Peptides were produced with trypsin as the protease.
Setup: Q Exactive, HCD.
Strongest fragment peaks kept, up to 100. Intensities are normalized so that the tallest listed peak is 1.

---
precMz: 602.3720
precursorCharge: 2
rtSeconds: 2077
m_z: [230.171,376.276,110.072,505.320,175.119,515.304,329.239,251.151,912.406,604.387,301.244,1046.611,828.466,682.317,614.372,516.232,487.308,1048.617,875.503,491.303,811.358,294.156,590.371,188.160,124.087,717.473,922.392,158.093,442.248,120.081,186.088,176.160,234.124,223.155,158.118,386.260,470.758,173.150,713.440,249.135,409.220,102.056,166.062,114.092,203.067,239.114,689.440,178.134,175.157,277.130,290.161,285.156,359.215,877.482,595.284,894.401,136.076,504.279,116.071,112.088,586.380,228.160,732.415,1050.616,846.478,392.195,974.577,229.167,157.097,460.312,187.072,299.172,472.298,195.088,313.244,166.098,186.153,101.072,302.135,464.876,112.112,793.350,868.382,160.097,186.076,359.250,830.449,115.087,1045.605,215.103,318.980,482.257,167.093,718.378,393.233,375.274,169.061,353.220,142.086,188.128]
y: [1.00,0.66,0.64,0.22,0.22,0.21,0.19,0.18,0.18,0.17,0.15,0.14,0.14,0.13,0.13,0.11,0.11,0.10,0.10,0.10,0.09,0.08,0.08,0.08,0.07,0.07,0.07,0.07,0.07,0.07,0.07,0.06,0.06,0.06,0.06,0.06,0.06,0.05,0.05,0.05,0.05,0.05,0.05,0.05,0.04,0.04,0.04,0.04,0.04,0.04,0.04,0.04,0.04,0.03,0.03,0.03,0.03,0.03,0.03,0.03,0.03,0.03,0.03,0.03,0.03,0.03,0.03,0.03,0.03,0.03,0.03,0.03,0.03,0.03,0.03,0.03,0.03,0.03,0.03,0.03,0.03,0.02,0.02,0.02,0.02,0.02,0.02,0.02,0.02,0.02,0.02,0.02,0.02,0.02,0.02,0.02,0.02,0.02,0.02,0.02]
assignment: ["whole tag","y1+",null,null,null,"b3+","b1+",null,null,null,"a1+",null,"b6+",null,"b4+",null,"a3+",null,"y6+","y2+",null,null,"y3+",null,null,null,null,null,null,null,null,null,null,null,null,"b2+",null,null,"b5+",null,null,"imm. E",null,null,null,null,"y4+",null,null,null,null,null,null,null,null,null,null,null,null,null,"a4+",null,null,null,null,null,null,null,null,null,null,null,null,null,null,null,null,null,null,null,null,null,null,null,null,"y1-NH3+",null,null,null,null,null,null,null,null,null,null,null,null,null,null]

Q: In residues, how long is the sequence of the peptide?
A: Residues: 7.

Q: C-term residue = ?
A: Lysine, K.

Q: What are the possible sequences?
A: [+229.1629]-VGEVVDK[+229.1629] 99%

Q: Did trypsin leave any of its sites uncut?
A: No missed sites.

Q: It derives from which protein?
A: Protein SAAL1 (Saal1, Q9D2C2), residues 203 to 209.

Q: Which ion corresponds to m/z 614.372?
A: The peak at m/z 614.372 comes from b4+, that is, the first 4 residues (VGEV), charge 1+.